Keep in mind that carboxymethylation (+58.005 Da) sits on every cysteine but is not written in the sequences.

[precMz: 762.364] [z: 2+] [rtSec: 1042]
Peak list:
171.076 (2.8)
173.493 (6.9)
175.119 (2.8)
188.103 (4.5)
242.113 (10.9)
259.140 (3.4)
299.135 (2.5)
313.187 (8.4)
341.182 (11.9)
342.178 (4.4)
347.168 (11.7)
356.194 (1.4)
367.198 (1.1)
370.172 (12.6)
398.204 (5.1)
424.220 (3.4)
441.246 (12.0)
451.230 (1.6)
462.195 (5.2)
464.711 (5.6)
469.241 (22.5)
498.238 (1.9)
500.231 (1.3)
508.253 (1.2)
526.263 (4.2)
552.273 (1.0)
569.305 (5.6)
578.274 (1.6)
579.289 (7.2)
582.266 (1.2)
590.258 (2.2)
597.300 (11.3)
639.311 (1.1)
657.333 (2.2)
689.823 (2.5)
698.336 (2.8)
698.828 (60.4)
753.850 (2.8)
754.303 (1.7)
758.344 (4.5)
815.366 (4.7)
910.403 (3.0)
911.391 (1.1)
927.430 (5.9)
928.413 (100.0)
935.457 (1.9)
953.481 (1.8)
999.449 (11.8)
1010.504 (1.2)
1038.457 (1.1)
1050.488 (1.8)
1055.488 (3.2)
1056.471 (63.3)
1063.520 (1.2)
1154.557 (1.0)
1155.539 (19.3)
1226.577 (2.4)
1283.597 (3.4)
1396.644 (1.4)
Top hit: GAP[Oxidation]GAVGAP[Oxidation]GPAGANGDR
ID confidence: leaning, 70%
Also possible: another sequence or form (doubtful, 30%)
Neutral mass: 1522.713 Da
Annotated peaks:
- 175.12: y1
- 242.11: b3
- 299.14: b4
- 341.18: internal P[Oxidation]GAV
- 342.18: a5
- 347.17: y3
- 370.17: b5
- 398.20: internal P[Oxidation]GAVG
- 441.25: a6
- 451.23: b6-18
- 469.24: b6
- 508.25: b7-18
- 526.26: b7
- 569.31: a8
- 579.29: b8-18
- 597.30: b8
- 689.82: y16-17^2
- 698.34: y16^2
- 753.85: parent-17^2
- 910.40: y10-17
- 927.43: y10
- 935.46: b12
- 1038.46: y12-17
- 1055.49: y12
- 1063.52: b14
- 1154.56: y13

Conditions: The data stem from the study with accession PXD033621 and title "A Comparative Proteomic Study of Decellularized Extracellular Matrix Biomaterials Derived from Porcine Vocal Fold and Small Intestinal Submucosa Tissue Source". Sample species: Sus scrofa. Conditions of this sample: material: small intestinal submucosa; treatment: decellularized (commercial). Proteolysis was carried out with trypsin. Measurements were performed with Orbitrap Fusion as the instrument.